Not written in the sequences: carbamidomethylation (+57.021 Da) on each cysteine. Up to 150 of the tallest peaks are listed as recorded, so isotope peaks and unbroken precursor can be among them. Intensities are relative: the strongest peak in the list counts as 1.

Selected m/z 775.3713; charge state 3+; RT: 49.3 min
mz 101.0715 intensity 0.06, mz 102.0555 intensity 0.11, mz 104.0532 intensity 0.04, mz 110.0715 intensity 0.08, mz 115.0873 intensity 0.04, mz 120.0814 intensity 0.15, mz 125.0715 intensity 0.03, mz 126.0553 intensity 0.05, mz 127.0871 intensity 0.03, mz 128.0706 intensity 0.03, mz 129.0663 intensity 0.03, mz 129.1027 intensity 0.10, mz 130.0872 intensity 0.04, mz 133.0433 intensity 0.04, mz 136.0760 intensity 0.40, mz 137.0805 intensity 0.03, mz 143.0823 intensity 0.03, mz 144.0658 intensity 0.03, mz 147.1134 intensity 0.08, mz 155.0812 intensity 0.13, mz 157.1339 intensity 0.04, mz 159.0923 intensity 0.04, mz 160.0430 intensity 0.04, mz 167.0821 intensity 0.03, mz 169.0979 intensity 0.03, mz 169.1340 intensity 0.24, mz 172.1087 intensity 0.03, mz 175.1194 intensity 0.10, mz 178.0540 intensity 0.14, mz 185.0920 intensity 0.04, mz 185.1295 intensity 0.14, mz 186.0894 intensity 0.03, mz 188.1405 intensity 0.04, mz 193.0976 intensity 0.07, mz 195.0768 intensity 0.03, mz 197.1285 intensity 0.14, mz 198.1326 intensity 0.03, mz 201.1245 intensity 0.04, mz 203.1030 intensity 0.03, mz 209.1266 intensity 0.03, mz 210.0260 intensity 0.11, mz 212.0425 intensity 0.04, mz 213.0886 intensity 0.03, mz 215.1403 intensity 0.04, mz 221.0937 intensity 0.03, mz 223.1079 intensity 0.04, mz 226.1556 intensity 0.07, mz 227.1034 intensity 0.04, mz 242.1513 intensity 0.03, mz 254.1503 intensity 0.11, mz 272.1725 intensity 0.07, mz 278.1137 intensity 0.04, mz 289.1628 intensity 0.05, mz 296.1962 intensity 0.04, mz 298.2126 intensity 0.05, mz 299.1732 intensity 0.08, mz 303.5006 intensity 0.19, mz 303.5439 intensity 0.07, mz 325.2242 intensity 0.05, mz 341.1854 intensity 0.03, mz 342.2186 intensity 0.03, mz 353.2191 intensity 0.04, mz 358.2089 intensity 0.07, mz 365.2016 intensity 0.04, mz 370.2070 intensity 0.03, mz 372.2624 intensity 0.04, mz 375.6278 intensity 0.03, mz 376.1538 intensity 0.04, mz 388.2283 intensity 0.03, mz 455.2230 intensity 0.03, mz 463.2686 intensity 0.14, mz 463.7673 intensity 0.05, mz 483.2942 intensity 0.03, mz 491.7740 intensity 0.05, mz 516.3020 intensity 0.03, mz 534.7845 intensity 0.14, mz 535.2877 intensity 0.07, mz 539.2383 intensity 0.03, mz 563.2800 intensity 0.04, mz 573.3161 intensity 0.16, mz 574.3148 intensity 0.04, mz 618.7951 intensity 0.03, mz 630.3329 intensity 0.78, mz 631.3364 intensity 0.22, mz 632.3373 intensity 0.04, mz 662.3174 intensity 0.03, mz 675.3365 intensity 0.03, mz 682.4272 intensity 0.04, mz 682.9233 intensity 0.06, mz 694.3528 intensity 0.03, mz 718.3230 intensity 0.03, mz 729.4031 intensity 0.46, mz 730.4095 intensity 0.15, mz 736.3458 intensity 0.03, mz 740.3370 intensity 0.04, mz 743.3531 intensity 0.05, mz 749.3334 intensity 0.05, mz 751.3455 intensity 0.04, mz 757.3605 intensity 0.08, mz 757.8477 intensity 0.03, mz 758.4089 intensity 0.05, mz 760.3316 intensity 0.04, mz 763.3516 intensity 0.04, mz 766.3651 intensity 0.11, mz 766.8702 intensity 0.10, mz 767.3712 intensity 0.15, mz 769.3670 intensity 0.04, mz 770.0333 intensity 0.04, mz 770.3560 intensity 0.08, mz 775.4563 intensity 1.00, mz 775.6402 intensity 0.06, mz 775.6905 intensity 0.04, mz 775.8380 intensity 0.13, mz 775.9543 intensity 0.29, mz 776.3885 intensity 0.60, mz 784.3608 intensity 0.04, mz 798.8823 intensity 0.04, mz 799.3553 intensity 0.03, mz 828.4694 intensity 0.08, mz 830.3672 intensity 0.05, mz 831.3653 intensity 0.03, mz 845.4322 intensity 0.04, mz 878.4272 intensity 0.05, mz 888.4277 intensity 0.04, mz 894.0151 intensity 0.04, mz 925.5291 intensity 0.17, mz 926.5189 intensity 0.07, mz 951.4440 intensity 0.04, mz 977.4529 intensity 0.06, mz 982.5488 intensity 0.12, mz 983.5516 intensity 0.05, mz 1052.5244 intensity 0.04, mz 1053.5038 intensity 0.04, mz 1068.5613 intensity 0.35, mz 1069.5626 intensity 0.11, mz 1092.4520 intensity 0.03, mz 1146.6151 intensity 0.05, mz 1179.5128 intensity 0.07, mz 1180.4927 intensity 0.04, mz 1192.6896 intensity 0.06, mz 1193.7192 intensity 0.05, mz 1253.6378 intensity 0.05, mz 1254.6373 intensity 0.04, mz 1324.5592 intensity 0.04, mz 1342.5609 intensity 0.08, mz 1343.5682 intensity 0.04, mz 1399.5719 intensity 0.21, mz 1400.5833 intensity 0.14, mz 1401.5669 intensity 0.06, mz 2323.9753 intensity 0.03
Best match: GYGVMNHAFDSYGPVVGGQVGGR
Confidence in the match: 99%
Close rivals: none
Mods: none; Calculated mass: 2323.0804 Da; Precursor mass error: +5.0 ppm; Matched intensity: 41%; Bond coverage: 14 of 22; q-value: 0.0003
Peaks accounted for:
imm Q: 101.0715
imm M: 104.0532
imm H: 110.0715
imm F: 120.0814
internal GP-CO: 127.0871
imm Y: 136.0760
imm Y 13C: 137.0805
internal GP: 155.0812
internal PV-CO: 169.1340
y_1: 175.1194
internal GQ: 186.0894
a_2: 193.0976
internal PV: 197.1285
internal PV 13C: 198.1326
b_2: 221.0937
internal GPV: 254.1503
b_3: 278.1137
y_3: 289.1628
internal PVV: 296.1962
internal GPVV: 353.2191
y_8(2+): 365.2016
y_4: 388.2283
y_10(2+): 463.2686
y_10(2+) 13C: 463.7673
y_11(2+): 491.7740
y_6: 573.3161
y_6 13C: 574.3148
y_7: 630.3329
y_7 13C: 631.3364
y_7 13C2: 632.3373
y_8: 729.4031
y_8 13C: 730.4095
prec-H2O(3+): 769.3670
y_9: 828.4694
b_8: 830.3672
b_8 13C: 831.3653
y_10: 925.5291
y_11: 982.5488
y_11 13C: 983.5516
y_21(2+): 1052.5244
b_10: 1092.4520
b_11: 1179.5128
b_12-H2O: 1324.5592
b_12: 1342.5609
b_12 13C: 1343.5682
b_13: 1399.5719
b_13 13C: 1400.5833

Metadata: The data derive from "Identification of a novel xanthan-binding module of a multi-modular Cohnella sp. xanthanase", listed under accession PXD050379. This sample is of Cohnella sp. origin. Conditions of this sample: strain: 56 VKM B-36720; genome: JAZDQE000000000; material: culture supernatant (secretome); extract: in-gel tryptic digest. The digest was prepared with trypsin. MS instrument: Q Exactive HF | fragmentation: HCD.